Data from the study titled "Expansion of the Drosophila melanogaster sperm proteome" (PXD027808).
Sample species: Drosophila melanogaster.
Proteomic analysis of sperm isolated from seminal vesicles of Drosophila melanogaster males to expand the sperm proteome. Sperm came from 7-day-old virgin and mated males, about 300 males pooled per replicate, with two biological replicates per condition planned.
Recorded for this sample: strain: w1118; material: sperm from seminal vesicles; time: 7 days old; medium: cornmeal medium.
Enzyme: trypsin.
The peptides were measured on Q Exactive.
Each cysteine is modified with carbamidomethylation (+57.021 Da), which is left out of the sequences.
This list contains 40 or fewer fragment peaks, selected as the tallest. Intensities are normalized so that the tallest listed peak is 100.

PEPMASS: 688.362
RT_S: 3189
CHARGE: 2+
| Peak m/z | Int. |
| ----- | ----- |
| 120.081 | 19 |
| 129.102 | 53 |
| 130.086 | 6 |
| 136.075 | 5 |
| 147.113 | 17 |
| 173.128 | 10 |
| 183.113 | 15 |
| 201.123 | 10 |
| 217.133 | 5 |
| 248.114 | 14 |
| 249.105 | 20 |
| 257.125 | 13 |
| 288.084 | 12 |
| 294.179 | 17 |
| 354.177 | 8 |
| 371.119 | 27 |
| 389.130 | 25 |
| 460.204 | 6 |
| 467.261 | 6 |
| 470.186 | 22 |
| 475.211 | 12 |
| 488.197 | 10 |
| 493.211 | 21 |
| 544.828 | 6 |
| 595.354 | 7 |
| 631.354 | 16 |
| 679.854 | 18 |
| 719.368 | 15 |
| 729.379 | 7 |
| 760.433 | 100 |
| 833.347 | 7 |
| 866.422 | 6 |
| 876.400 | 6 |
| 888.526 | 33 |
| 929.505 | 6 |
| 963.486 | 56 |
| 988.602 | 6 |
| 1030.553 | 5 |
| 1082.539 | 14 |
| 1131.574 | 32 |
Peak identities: 760.433 y7; 129.102 y1-H2O; 888.526 y8; 371.119 b4-H2O; 389.130 b4; 470.186 b5-H2O; 120.081 imm(F); 679.854 precursor-NH3^2; 147.113 y1; 294.179 y2; 183.113 TV-H2O internal; 1082.539 b11; 257.125 GQA internal; 288.084 b3; 201.123 TV internal; 173.128 TV-CO internal; 488.197 b5; 354.177 PGQA internal; 544.828 y10^2; 467.261 PGQAL internal; 130.086 y1-NH3; 460.204 a5
Suggested sequence: DGDTVKPGQALFK 0.99
Mods: none | Intensity explained: 64% | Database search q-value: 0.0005 | Taxon: Drosophila melanogaster | Measured neutral mass: 1374.709 Da | Residues whose order the peaks leave open: D1-D3, P7-L11